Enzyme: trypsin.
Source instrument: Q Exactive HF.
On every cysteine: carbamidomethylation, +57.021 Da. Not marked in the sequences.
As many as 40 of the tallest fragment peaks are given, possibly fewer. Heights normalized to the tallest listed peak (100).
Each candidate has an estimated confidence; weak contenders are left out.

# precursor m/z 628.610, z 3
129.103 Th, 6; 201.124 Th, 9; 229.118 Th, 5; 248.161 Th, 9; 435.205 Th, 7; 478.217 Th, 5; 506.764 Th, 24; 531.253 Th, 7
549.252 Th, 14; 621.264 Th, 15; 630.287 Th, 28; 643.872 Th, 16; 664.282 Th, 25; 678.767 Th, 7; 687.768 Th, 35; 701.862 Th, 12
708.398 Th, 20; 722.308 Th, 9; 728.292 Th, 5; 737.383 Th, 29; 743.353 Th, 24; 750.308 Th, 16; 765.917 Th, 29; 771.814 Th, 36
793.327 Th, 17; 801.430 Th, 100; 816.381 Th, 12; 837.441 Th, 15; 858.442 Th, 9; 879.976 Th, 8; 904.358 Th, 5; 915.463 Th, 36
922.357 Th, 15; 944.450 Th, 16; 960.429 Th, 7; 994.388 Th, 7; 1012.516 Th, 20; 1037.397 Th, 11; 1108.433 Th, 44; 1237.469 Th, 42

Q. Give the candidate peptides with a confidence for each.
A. EVIPAHEADEEDADDTK
Posterior probability: 0.99

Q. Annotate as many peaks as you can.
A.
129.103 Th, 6 [y1-H2O]; 201.124 Th, 9 [a2]; 229.118 Th, 5 [b2]; 248.161 Th, 9 [y2]; 435.205 Th, 7 [n/a]; 478.217 Th, 5 [y4]; 506.764 Th, 24 [n/a]; 531.253 Th, 7 [n/a]
549.252 Th, 14 [y5]; 621.264 Th, 15 [internal PAHEAD]; 630.287 Th, 28 [n/a]; 643.872 Th, 16 [n/a]; 664.282 Th, 25 [y6]; 678.767 Th, 7 [y12-H2O++]; 687.768 Th, 35 [y12++]; 701.862 Th, 12 [n/a]
708.398 Th, 20 [n/a]; 722.308 Th, 9 [n/a]; 728.292 Th, 5 [n/a]; 737.383 Th, 29 [n/a]; 743.353 Th, 24 [n/a]; 750.308 Th, 16 [n/a]; 765.917 Th, 29 [n/a]; 771.814 Th, 36 [y14++]
793.327 Th, 17 [y7]; 801.430 Th, 100 [n/a]; 816.381 Th, 12 [n/a]; 837.441 Th, 15 [n/a]; 858.442 Th, 9 [n/a]; 879.976 Th, 8 [n/a]; 904.358 Th, 5 [y8-H2O]; 915.463 Th, 36 [n/a]
922.357 Th, 15 [y8]; 944.450 Th, 16 [b9-H2O]; 960.429 Th, 7 [n/a]; 994.388 Th, 7 [n/a]; 1012.516 Th, 20 [n/a]; 1037.397 Th, 11 [y9]; 1108.433 Th, 44 [y10]; 1237.469 Th, 42 [y11]

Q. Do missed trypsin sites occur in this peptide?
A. Missed sites: 0.

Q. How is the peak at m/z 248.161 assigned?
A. Assignment for m/z 248.161: y2, i.e. the last 2 residues (TK), charge 1+.